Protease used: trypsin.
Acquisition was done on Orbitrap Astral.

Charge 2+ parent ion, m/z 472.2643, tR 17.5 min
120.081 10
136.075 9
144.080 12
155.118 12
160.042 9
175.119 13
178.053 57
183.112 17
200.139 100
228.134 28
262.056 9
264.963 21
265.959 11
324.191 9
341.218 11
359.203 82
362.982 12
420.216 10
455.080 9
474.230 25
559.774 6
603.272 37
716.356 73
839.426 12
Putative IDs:
#1 KVLEDSPR [firm]
Modified residues: none | Calculated mass: 942.5134 Da | Error: +0.6 ppm | Cleavages seen: 5 of 7 | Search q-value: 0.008 | Observed mass: 942.514 Da
Ions assigned: 175.119 is y1; 359.203 is y3; 474.230 is y4; 603.272 is y5; 716.356 is y6